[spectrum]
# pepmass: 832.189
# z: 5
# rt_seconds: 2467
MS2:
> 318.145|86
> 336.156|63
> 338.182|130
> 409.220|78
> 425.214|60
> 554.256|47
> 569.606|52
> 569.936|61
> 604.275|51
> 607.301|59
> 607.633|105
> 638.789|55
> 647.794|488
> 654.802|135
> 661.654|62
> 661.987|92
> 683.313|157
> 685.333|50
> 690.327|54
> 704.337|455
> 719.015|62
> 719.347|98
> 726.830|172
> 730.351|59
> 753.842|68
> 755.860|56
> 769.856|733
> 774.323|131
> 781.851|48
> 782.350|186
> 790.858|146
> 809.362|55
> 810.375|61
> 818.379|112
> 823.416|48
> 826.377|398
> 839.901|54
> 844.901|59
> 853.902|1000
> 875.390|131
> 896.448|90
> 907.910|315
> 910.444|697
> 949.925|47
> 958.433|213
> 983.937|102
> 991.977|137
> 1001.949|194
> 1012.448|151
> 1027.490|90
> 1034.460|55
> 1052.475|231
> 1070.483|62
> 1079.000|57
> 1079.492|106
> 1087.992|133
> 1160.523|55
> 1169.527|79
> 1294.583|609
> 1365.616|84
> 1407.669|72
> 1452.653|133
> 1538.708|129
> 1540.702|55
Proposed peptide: TVHAGYTPDHTGAVMPAIYATSTYAQSAPGQHTGYEYSR (0.99)
Mods: none
Molecular formula: C183H266N50O60S
Monoisotopic mass: 4155.9021 Da
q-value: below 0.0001
Protein match: Aminotransferase class I/II-fold pyridoxal phosphate-dependent enzyme (GPY51_20790, A0A6L9JU52)
Organism: Photorhabdus laumondii
Precursor neutral mass: 4155.909 Da
Order not fixed by the main ion series: T1-H3, G5-T7, P8-H10, T11-A13, P29-Q31, T33-Y35, Y37-R39
Fragment annotation: 425.21 y3; 554.26 y4; 875.39 y7; 1012.45 y8; 1294.58 y11; 647.79 y11++; 1365.62 y12; 683.31 y12++; 1452.65 y13; 726.83 y13++; 790.86 y14++; 826.38 y15++; 907.91 y16++; 958.43 y17++; 1001.95 y18++; 1052.48 y19++; 1087.99 y20++; 1169.53 y21++; 338.18 b3; 409.22 b4; 730.35 b7; 1079.49 b10; 654.80 b13++; 1407.67 b14; 704.34 b14++; 1538.71 b15; 769.86 b15++; 818.38 b16++; 853.90 b17++; 569.61 b17+++; 910.44 b18++; 607.30 b18+++; 991.98 b19++; 661.65 b19+++; 1027.49 b20++; 685.33 b20+++; 719.02 b21+++; 638.79 y11-H2O++; 781.85 y14-H2O++; 782.35 y14-NH3++; 949.93 y17-NH3++; 1160.52 y21-H2O++; 844.90 b17-H2O++; 318.15 int YAT-H2O; 336.16 int YAT; 569.94 b17+++ M+1; 607.63 b18+++ M+1; 661.99 b19+++ M+1; 719.35 b21+++ M+1

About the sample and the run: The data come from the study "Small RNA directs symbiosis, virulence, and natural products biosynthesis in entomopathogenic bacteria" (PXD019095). Source organism: Photorhabdus laumondii. The protein sample was treated with trypsin for digestion. Data acquired on Q Exactive.